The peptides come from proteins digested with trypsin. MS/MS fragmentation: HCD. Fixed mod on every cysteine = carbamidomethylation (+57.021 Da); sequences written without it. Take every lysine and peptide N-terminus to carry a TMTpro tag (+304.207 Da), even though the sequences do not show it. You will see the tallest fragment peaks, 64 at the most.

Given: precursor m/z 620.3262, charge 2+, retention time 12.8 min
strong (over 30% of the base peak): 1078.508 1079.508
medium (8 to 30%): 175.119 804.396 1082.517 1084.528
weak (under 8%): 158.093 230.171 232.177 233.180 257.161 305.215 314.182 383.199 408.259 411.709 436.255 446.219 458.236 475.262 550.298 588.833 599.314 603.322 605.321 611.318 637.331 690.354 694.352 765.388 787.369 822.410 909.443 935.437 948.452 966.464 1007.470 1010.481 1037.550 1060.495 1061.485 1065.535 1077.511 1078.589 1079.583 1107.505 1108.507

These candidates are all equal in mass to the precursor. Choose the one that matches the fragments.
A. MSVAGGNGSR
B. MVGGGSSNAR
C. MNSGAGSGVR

C, sequence MNSGAGSGVR.

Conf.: very strong, 99%
Annotation: 175.12 y(1), 804.40 y(9), 966.46 b(8), 611.32 p-H2O²⁺, 436.26 b(1), 1065.54 b(9), 765.39 b(5), 158.09 y(1)-NH3, 909.44 b(7), 690.35 y(8), 822.41 b(6), 694.35 b(4), 550.30 b(2), 603.32 y(7), 305.22 whole tag, 314.18 y(3)-NH3, 787.37 y(9)-NH3, 458.24 y(5)-NH3, 408.26 a(1), 257.16 y(2)-NH3, 637.33 b(3), 948.45 b(8)-H2O, 475.26 y(5)